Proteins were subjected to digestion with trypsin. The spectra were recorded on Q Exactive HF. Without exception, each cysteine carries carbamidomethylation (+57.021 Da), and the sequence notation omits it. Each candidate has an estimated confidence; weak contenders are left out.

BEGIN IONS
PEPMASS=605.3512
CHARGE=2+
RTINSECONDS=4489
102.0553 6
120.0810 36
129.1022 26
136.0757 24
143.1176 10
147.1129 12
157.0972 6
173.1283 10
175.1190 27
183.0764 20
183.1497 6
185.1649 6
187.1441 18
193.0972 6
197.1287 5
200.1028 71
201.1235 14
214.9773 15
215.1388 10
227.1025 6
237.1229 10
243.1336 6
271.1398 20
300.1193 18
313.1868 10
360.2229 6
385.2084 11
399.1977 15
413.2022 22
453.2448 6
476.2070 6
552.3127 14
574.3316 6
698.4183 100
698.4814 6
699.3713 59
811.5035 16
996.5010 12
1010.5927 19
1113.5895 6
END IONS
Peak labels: 147.1129 [y1]; 360.2229 [y3]; 698.4183 [y7]; 811.5035 [y8]; 1010.5927 [y10]; 200.1028 [b2]; 271.1398 [b3]; 399.1977 [b4]; 129.1022 [y1-18]; 183.0764 [b2-17]; 313.1868 [int(AQI)]; 453.2448 [int(PGLAN)]; 552.3127 [int(PGLANV)]
Proposed sequence: AQAQIPGLANVK [0.99]
PTMs: none; Matched intensity: 48%; Backbone bonds with an ion: 6 of 11; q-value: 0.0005; Measured neutral mass: 1208.688 Da; Order not shown by the fragments: A1-Q2, P6-A9, N10-V11